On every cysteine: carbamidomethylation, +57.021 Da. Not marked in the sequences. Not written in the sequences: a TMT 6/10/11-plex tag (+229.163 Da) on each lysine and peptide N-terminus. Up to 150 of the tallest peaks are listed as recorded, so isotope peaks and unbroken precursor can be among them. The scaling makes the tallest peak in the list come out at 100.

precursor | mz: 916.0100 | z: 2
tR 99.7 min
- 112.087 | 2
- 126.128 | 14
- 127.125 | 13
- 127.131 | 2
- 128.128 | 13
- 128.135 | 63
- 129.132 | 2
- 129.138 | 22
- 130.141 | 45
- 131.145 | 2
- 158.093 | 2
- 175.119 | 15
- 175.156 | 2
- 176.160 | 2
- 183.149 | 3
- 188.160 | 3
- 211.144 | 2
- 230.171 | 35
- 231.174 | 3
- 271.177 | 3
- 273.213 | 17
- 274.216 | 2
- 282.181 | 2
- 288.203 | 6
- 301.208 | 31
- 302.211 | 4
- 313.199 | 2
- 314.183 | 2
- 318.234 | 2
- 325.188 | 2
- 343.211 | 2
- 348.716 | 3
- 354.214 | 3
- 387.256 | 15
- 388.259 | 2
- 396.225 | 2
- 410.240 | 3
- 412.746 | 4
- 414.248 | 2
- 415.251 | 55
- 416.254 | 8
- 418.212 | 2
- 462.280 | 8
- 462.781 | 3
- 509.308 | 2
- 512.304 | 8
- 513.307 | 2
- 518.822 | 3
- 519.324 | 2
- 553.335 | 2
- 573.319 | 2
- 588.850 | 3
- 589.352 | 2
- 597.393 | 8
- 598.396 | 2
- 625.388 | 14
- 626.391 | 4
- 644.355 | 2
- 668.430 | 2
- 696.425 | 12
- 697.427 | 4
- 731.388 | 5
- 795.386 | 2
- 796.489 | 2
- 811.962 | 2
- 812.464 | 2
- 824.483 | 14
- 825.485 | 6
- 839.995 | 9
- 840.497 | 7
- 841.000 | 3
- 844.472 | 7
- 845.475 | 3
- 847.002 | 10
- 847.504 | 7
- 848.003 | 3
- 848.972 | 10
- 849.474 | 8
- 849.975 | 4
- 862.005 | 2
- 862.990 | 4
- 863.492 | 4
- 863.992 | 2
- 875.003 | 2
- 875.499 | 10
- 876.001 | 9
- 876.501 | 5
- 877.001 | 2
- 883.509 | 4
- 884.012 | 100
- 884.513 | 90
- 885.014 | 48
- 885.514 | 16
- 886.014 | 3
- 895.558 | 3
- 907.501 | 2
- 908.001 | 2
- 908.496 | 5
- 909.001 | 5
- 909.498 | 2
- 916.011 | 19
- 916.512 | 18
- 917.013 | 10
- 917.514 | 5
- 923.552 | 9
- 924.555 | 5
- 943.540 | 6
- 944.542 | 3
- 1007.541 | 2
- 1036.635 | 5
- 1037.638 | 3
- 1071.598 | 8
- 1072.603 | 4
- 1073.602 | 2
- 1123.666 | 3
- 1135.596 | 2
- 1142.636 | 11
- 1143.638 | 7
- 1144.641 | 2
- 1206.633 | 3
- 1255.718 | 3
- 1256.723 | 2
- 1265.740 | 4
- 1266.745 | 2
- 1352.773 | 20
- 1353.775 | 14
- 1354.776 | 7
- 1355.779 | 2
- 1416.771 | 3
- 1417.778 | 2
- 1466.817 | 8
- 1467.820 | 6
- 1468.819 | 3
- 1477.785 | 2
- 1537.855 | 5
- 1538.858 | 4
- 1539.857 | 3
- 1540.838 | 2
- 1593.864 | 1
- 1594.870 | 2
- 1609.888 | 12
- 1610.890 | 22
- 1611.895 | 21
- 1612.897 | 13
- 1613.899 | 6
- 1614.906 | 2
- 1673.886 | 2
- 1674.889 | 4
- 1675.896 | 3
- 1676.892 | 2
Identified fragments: 175.119 = y1+ | 288.203 = y2+ | 795.386 = y7+ | 1007.541 = y9+ | 1135.596 = y10+ | 1206.633 = y11+ | 1416.771 = y13+ | 301.208 = b1+ | 415.251 = b2+ | 512.304 = b3+ | 625.388 = b4+ | 696.425 = b5+ | 824.483 = b6+ | 923.552 = b7+ | 1036.635 = b8+ | 1123.666 = b9+ | 1265.740 = b11+ | 158.093 = y1-NH3+ | 271.177 = y2-NH3+ | 418.212 = y3-NH3+ | 573.319 = y5-CH4SO+ | 644.355 = y6-CH4SO+ | 731.388 = y7-CH4SO+ | 844.472 = y8-CH4SO+ | 943.540 = y9-CH4SO+ | 1071.598 = y10-CH4SO+ | 1142.636 = y11-CH4SO+ | 1255.718 = y12-CH4SO+ | 1352.773 = y13-CH4SO+ | 1466.817 = y14-CH4SO+ | 273.213 = a1+ | 387.256 = a2+ | 597.393 = a4+ | 668.430 = a5+ | 796.489 = a6+ | 895.558 = a7+ | 884.012 = parent-CH4SO++ | 907.501 = parent-NH3++ | 916.011 = parent++ | 282.181 = int(PLA) | 325.188 = int(NPL) | 396.225 = int(NPLA) | 410.240 = int(PLAQ) | 509.308 = int(PLAQV) | 112.087 = immonium R-NH3 | 230.171 = cleaved tag | 126.128 = reporter ion | 127.125 = reporter ion | 127.131 = reporter ion | 128.128 = reporter ion | 128.135 = reporter ion | 129.132 = reporter ion | 129.138 = reporter ion | 130.141 = reporter ion | 131.145 = reporter ion | 231.174 = cleaved tag isotope | 274.216 = a1+ isotope | 302.211 = b1+ isotope | 388.259 = a2+ isotope | 416.254 = b2+ isotope | 513.307 = b3+ isotope | 598.396 = a4+ isotope | 626.391 = b4+ isotope | 697.427 = b5+ isotope | 825.485 = b6+ isotope | 845.475 = y8-CH4SO+ isotope | 884.513 = parent-CH4SO++ isotope | 885.014 = parent-CH4SO++ 2nd isotope | 885.514 = parent-CH4SO++ 3rd isotope | 908.001 = parent-NH3++ isotope | 916.512 = parent++ isotope | 917.013 = parent++ 2nd isotope | 917.514 = parent++ 3rd isotope | 924.555 = b7+ isotope | 944.542 = y9-CH4SO+ isotope | 1037.638 = b8+ isotope | 1072.603 = y10-CH4SO+ isotope | 1073.602 = y10-CH4SO+ 2nd isotope | 1143.638 = y11-CH4SO+ isotope | 1144.641 = y11-CH4SO+ 2nd isotope | 1256.723 = y12-CH4SO+ isotope | 1266.745 = b11+ isotope | 1353.775 = y13-CH4SO+ isotope | 1354.776 = y13-CH4SO+ 2nd isotope | 1355.779 = y13-CH4SO+ 3rd isotope | 1417.778 = y13+ isotope | 1467.820 = y14-CH4SO+ isotope | 1468.819 = y14-CH4SO+ 2nd isotope
Candidates, best first:
1) ANPLAQVLSAAMM[Oxidation]LR (probable, 95%)
2) ANPLAQVLSAAM[Oxidation]MLR (unlikely, 5%)
Same sequence; the site is what is uncertain.
Modified residues: oxidation on M13; Precursor mass error: -0.2 ppm; Cleavages seen: 12 of 14; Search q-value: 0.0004; Taxon: Synechococcus elongatus; Measured neutral mass: 1830.005 Da

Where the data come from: The sample analysed here came from Synechococcus elongatus PCC 7942 = FACHB-805. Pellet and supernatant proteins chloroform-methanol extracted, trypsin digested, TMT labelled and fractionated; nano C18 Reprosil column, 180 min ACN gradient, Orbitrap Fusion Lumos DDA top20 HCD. For digestion, trypsin was used. Mass spectrometer Orbitrap Fusion Lumos, fragmentation HCD.